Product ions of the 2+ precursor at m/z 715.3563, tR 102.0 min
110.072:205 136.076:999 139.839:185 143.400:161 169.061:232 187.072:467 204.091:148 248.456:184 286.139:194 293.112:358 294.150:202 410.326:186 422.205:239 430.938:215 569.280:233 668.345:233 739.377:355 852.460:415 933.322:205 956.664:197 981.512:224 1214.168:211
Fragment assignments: y2 +M[+15.9949]K (294.150) | y3 +Q (422.205) | y4 +F (569.280) | y5 +V (668.345) | y6 +A (739.377) | y7 +L (852.460) | y8 +E (981.512) | b2 +EG (187.072) | b3 +V (286.139) | b2-H2O (169.061) | int. YE (293.112) | immonium Y (136.076)
Putative IDs:
1) EGVYELAVFQM[+15.9949]K - 99%
Calculated mass: 1428.6959 Da; Precursor mass error: +1.5 ppm; Intensity explained: 69%; Bond coverage: 9 of 11; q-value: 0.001; Taxon: Homo sapiens; Observed mass: 1428.698 Da; Residues the ladder does not order: E1-G2, M11-K12

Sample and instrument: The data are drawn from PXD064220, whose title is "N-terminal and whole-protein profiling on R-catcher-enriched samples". Biological source: Homo sapiens. Recorded for this sample: material: cell line lysate, R-catcher-enriched proteins; treatment: R-catcher pull-down (N-terminal arginylation binder); extract: whole-protein tryptic digest, high-pH RPLC fractionated; fraction: high-pH fraction 10. Digestion enzyme: trypsin. Precursors were fragmented using HCD; instrument: Q Exactive.